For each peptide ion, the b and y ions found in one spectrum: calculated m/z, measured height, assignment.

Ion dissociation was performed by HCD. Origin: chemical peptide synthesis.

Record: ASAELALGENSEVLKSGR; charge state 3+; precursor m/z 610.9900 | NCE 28
159.076 91 (b2) | 175.119 9 (y1) | 230.114 26 (b3)
232.140 22 (y2) | 319.172 97 (y3) | 330.214 4 (y6(2+))
359.156 158 (b4) | 394.735 4 (y7(2+)) | 438.251 23 (y8(2+))
447.267 75 (y4) | 472.240 105 (b5) | 495.272 94 (y9(2+))
543.277 110 (b6) | 559.794 112 (y10(2+)) | 560.352 68 (y5)
588.304 999 (y11(2+)) | 644.846 785 (y12(2+)) | 656.361 35 (b7)
659.420 68 (y6) | 680.365 946 (y13(2+)) | 713.383 3 (b8)
736.907 452 (y14(2+)) | 788.462 48 (y7) | 801.428 169 (y15(2+))
828.926 4 (b17(2+)) | 836.947 156 (y16(2+)) | 842.425 4 (b9)
875.495 53 (y8) | 880.463 32 (y17(2+)) | 989.537 56 (y9)
1118.580 14 (y10) | 1175.601 69 (y11) | 1288.686 12 (y12)
1359.723 3 (y13)

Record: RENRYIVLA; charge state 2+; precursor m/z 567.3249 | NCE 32
203.139 450 (y2) | 278.651 265 (b4(2+)) | 286.151 217 (b2)
302.207 49 (y3) | 360.183 178 (b5(2+)) | 400.194 32 (b3)
416.725 312 (b6(2+)) | 466.259 873 (b7(2+)) | 522.801 999 (b8(2+))
556.295 65 (b4) | 578.355 16 (y5) | 734.456 46 (y6)
832.442 39 (b6) | 848.499 247 (y7) | 931.511 35 (b7)
977.541 145 (y8)

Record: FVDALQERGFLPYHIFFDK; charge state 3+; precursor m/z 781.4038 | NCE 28
147.113 85 (y1) | 247.144 126 (b2) | 362.171 77 (b3)
533.771 176 (y8(2+)) | 556.277 115 (y4) | 669.361 85 (y5)
898.960 96 (y14(2+)) | 955.502 218 (y15(2+)) | 991.020 123 (y16(2+))
1041.036 66 (b17(2+)) | 1048.534 999 (y17(2+)) | 1066.536 227 (y8)
1098.068 202 (y18(2+)) | 1098.549 153 (b18(2+)) | 1163.584 55 (b10)
1179.620 61 (y9) | 1276.668 67 (b11)

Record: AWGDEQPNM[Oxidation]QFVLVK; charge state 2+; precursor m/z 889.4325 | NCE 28
147.113 189 (y1) | 246.181 191 (y2) | 258.124 308 (b2)
315.145 65 (b3) | 359.265 276 (y3) | 430.172 180 (b4)
458.334 101 (y4) | 546.299 137 (y9(2+)) | 559.215 151 (b5)
605.402 37 (y5) | 687.273 231 (b6) | 733.461 37 (y6)
760.874 37 (y13(2+)) | 853.914 53 (y14(2+)) | 994.539 55 (y8)
1091.592 999 (y9) | 1219.650 88 (y10) | 1320.531 39 (b11)
1520.741 95 (y13) | 1532.684 36 (b13)

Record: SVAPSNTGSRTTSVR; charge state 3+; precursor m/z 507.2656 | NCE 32
175.119 96 (y1) | 187.108 306 (b2) | 258.145 60 (b3)
432.238 34 (y8(2+)) | 482.762 30 (y9(2+)) | 539.784 76 (y10(2+))
563.315 11 (y5) | 583.300 294 (y11(2+)) | 623.805 54 (b13(2+))
631.826 965 (y12(2+)) | 667.345 999 (y13(2+)) | 673.339 28 (b14(2+))
716.879 13 (y14(2+)) | 1159.570 15 (b12)

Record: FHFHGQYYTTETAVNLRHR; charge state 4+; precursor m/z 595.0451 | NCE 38
175.119 680 (y1) | 285.135 500 (b2) | 312.178 124 (y2)
313.645 62 (b5(2+)) | 377.675 298 (b6(2+)) | 432.203 149 (b3)
433.259 127 (y7(2+)) | 459.206 290 (b7(2+)) | 483.783 376 (y8(2+))
540.738 66 (b8(2+)) | 548.305 305 (y9(2+)) | 591.262 312 (b9(2+))
598.828 658 (y10(2+)) | 626.283 71 (b5) | 649.352 999 (y11(2+))
730.884 410 (y12(2+)) | 754.342 297 (b6) | 876.445 158 (y14(2+))
904.956 86 (y15(2+)) | 917.405 128 (b7) | 973.485 58 (y16(2+))

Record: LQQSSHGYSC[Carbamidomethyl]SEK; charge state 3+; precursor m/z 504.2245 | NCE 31
147.113 328 (y1) | 242.150 632 (b2) | 276.155 72 (y2)
363.187 156 (y3) | 484.201 503 (y8(2+)) | 523.218 203 (y4)
527.717 215 (y9(2+)) | 571.233 585 (y10(2+)) | 610.250 367 (y5)
635.262 849 (y11(2+)) | 682.780 95 (b12(2+)) | 699.291 396 (y12(2+))
773.313 217 (y6) | 830.335 999 (y7) | 967.394 201 (y8)
1054.426 137 (y9) | 1141.458 166 (y10)